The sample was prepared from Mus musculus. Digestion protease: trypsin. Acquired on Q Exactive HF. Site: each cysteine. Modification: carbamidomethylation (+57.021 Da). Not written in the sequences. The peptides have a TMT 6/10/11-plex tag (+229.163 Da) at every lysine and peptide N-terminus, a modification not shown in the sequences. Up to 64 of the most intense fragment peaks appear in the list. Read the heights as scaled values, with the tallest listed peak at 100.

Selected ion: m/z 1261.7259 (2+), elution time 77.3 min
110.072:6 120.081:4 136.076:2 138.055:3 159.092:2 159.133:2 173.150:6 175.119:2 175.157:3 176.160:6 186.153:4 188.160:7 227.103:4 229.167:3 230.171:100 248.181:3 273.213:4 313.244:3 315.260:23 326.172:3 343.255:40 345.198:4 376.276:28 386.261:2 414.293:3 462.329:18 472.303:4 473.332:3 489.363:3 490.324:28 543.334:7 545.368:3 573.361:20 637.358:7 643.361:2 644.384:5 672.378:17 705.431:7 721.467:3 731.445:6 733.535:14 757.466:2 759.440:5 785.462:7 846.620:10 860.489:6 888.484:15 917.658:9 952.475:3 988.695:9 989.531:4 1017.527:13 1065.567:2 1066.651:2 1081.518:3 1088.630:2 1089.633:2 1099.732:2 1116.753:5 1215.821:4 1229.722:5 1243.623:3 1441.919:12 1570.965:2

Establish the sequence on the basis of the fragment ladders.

Precursor (2+) at m/z 1261.7259: neutral mass 2521.437 Da.

y ions in order from the C-terminus, measured from water plus a proton (19.018):
y1 376.276: +357.258 = K(+229.16)
y2 733.535: +357.259 = K(+229.16)
y3 846.620: +113.085 = L/I
y4 917.658: +71.038 = A
y5 988.695: +71.037 = A
y6 1116.753: +128.058 = Q
y7 1215.821: +99.068 = V
y9 1441.919: +226.098 = possibly E + P (order not shown)
y10 1570.965: +129.046 = E
From the end of the y ladder to the whole peptide (MH+): 951.48 = a gap that this step does not resolve

b series, read from the N-terminus, beginning at a proton (1.007):
b1 343.255: +342.248 = L/I with the terminal +229.16
b2 490.324: +147.069 = F
b3 637.358: +147.034 = M(+15.99)
b5 952.475: +315.117 = possibly E + W (order not shown)
b6 1081.518: +129.043 = E

Sequence with mass gaps: LFM[Oxidation][gap 315.117]E[gap 226.098]VQAALKK. I and L are not distinguished.

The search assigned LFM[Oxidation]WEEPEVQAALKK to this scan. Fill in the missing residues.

315.117 = WE (calculated 315.122)
226.098 = PE (calculated 226.095)
The peptide's calculated mass is 2521.422 Da.

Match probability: 99%
Assigned peaks:
376.28: y1
733.54: y2
846.62: y3
917.66: y4
988.70: y5
1116.75: y6
1215.82: y7
1441.92: y9
721.47: y9 2+
1570.97: y10
343.26: b1
490.32: b2
637.36: b3
952.48: b5
1081.52: b6
1099.73: y6-NH3
573.36: b3-CH4SO
759.44: b4-CH4SO
888.48: b5-CH4SO
1017.53: b6-CH4SO
1243.62: b8-CH4SO
1065.57: b14-NH3 2+
315.26: a1
462.33: a2
1229.72: p-CH4SO 2+
227.10: internal-EP
326.17: internal-PEV
120.08: Imm-F
159.09: Imm-W
230.17: tag ion